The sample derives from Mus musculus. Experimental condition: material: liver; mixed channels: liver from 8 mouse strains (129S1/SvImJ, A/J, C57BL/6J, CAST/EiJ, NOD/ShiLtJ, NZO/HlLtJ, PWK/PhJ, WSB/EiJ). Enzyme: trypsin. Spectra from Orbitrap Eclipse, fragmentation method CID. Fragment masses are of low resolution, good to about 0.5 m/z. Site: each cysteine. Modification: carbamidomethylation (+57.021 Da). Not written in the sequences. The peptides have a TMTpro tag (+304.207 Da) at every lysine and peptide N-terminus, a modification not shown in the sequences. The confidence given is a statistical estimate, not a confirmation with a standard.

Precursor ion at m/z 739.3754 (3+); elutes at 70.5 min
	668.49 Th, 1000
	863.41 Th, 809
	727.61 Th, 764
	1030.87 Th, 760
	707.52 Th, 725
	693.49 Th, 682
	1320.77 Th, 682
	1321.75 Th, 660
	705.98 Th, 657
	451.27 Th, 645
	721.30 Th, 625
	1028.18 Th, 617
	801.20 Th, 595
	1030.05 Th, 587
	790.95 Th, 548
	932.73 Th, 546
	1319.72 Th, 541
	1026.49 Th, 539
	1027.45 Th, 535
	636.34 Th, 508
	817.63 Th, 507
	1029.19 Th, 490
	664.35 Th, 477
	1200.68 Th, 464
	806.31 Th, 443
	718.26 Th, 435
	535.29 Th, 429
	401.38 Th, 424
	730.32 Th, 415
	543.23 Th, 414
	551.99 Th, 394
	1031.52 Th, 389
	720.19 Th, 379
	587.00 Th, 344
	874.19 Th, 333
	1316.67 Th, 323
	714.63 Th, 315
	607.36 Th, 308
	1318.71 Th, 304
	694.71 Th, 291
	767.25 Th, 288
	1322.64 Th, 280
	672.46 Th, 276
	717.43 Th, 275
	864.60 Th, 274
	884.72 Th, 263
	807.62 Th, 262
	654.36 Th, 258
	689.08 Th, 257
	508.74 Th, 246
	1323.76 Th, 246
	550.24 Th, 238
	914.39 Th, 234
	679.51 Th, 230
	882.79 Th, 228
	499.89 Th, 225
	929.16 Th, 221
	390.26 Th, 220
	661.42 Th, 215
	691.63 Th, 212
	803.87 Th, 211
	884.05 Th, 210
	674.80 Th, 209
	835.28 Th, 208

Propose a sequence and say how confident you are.
MVEHSQSSYGLGFVASGR
Est. probability: 99%
Also possible: n/a

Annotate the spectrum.
y4 (390.26), b4(2+) (401.38), b6(2+) (508.74), b2 (535.29), y6 (636.34), b3 (664.35), y7 (693.49), b10(2+) (705.98), b12(2+) (790.95), b4 (801.20), y8 (806.31), y9 (863.41), b14(2+) (914.39), y10 (1026.49), y12 (1200.68)

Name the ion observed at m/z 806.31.
Assignment for m/z 806.31: y8, i.e. the last 8 residues (LGFVASGR), charge 1+.

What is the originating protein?
Acyl-coenzyme A synthetase ACSM5, mitochondrial (Acsm5, Q8BGA8), residues 238 to 255.